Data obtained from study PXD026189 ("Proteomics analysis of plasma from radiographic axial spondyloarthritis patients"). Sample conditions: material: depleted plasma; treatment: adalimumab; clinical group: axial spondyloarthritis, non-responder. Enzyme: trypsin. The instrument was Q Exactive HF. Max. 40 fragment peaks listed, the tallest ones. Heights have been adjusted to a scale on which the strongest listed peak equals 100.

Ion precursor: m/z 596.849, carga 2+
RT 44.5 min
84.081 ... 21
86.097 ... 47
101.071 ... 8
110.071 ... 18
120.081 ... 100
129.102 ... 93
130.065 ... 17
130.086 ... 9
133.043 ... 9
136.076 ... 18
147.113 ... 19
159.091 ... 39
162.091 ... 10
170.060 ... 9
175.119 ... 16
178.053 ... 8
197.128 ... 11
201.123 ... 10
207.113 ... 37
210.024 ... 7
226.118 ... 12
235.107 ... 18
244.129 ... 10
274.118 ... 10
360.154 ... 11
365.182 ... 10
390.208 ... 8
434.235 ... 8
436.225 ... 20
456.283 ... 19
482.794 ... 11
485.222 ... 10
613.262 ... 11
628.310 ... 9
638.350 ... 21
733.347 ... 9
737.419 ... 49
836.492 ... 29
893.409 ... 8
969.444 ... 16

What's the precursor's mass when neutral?
1191.683 Da. Working: subtract the proton mass 1.00728 from the m/z, then multiply by 2.

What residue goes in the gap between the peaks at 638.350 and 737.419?
The observed gap, 99.069, agrees with the residue mass of valine (V), 99.068.

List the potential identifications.
LDKVVSGFSLK (confidence 99%)

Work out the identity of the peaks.
147.11 → y(1)
638.35 → y(6)
737.42 → y(7)
836.49 → y(8)
482.79 → y(9)++
456.28 → b(4)
129.10 → y(1)-H2O
130.09 → y(1)-NH3
201.12 → a(2)
226.12 → internal-VSG-H2O
244.13 → internal-VSG
84.08 → K-NH3 immonium
86.10 → L/I immonium
120.08 → F immonium